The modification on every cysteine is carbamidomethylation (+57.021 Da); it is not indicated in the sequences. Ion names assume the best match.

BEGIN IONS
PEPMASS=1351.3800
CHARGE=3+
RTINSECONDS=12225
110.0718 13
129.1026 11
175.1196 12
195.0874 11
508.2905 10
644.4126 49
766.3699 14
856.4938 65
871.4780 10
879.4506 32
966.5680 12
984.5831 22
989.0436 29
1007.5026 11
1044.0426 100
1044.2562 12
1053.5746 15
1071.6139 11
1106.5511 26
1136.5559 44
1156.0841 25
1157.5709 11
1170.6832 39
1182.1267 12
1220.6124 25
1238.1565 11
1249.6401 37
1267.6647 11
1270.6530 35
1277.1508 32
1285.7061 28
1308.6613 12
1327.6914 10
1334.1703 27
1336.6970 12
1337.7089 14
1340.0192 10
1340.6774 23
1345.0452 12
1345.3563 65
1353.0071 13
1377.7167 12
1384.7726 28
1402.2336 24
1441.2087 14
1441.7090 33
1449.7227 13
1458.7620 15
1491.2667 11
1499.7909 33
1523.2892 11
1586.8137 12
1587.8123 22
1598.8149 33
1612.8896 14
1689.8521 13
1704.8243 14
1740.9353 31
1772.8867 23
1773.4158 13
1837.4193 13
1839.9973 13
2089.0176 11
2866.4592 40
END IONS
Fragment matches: y8 (856.49), precursor-NH3³⁺ (1345.36), y6 (644.41), b9 (1136.56), y11 (1170.68), b10 (1249.64), y33³⁺ (1270.65), y14 (1499.79), b24²⁺+i (1441.71), b7 (879.45), y16 (1740.94), y18²⁺ (989.04), y13 (1384.77), y12 (1285.71), b22²⁺ (1334.17), b18²⁺ (1106.55), b19²⁺ (1156.08), y9 (984.58), b6 (766.37), y24²⁺ (1337.71), y15 (1612.89), b24²⁺ (1441.21), y17 (1840.00), immonium H (110.07), b14 (1689.85), y9-H2O (966.57), b11 (1377.72), y28²⁺ (1586.81), precursor-H2O³⁺ (1345.05), y1 (175.12), b8 (1007.50), b21-H2O²⁺ (1267.66), y22²⁺ (1238.16), y10 (1071.61), b4 (508.29)
Top candidate: KLHEEEIQELQAQIQEQHVQIDVDVSKPDLTAALR via the M+1 peak (65%); else KLHEEEIQELQ[+0.9840]AQIQEQHVQIDVDVSKPDLTAALR (20%)
Taxon: Homo sapiens | Observed mass: 4051.118 Da (M+1 peak)

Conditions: The sample originates from Homo sapiens. Tandem mass spectra were obtained by HCD.